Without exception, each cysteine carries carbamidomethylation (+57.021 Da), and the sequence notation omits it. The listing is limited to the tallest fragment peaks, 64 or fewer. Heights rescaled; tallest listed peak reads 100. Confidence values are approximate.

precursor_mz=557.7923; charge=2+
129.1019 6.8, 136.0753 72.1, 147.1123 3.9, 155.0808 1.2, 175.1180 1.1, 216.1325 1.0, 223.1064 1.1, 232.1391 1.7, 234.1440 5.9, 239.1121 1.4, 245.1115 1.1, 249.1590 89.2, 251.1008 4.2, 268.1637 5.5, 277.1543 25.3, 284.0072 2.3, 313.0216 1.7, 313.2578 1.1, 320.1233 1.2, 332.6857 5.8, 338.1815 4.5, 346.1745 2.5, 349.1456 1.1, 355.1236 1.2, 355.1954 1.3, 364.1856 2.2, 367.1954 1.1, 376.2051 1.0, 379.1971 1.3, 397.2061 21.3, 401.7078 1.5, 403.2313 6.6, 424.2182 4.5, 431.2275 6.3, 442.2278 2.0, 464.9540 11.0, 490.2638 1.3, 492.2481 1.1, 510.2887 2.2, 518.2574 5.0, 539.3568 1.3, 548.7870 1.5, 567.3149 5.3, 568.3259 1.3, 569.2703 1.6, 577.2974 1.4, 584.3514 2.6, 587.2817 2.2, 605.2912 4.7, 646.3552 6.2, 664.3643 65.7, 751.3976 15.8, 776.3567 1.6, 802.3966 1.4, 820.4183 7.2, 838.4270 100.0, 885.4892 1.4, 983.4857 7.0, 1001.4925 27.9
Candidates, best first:
- IYSSPGLYSK	99%
Mods: none
Calculated monoisotopic mass: 1113.5706 Da
Precursor mass error: -0.5 ppm
Share of listed intensity explained: 90%
Backbone bonds with an ion: 9 of 9
Neutral mass: 1113.570 Da
Fragment annotation:
147.11 → y1 +K
234.14 → y2 +S
397.21 → y3 +Y
510.29 → y4 +L
567.31 → y5 +G
664.36 → y6 +P
332.69 → y6^2+
751.40 → y7 +S
376.21 → y7^2+
838.43 → y8 +S
1001.49 → y9 +Y
277.15 → b2 +IY
364.19 → b3 +S
605.29 → b6 +SPG
129.10 → y1-H2O
216.13 → y2-H2O
379.20 → y3-H2O
646.36 → y6-H2O
367.20 → y7-H2O^2+
820.42 → y8-H2O
983.49 → y9-H2O
492.25 → y9-H2O^2+
346.17 → b3-H2O
587.28 → b6-H2O
249.16 → a2
577.30 → a6
548.79 → prec-H2O^2+
155.08 → internal PG
223.11 → internal YS-CO
251.10 → internal YS
268.16 → internal PGL
355.20 → internal SPGL
431.23 → internal PGLY
518.26 → internal PGLYS
136.08 → Imm-Y

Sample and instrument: The sample was taken from Homo sapiens. Fragmentation type: HCD.